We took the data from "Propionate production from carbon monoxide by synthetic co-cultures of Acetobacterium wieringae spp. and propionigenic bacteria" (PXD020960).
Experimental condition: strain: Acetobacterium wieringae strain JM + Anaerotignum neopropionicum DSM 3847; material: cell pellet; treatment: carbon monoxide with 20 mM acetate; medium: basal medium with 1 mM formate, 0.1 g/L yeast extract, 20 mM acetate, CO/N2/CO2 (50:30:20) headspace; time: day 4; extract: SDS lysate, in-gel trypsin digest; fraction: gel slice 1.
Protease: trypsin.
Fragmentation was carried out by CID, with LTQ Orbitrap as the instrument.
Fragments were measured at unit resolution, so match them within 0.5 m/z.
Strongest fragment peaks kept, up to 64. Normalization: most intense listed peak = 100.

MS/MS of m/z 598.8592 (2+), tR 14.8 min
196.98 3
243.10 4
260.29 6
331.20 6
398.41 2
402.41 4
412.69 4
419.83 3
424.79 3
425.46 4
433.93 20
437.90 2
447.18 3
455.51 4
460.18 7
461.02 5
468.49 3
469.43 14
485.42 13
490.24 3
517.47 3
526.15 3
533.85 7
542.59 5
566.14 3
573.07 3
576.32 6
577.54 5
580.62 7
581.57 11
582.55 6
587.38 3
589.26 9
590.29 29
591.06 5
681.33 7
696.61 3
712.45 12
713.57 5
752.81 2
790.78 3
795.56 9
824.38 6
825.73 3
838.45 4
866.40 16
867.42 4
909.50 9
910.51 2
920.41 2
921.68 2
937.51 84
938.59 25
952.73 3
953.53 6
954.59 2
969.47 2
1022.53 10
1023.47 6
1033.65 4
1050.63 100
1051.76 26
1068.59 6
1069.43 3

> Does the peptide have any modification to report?
Negative.

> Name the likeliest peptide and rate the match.
INTRPVNAALK (near certain, 99%)

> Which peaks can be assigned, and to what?
260.29 -> y2, 331.20 -> y3, 402.41 -> y4, 712.45 -> y7, 969.47 -> y9, 681.33 -> b6, 795.56 -> b7, 866.40 -> b8, 433.93 -> b8++, 937.51 -> b9, 469.43 -> b9++, 1050.63 -> b10, 243.10 -> y2-NH3, 1033.65 -> b10-NH3, 909.50 -> a9, 1022.53 -> a10, 485.42 -> b4 or y9++, 713.57 -> y7 isotope, 867.42 -> b8 isotope, 938.59 -> b9 isotope, 1051.76 -> b10 isotope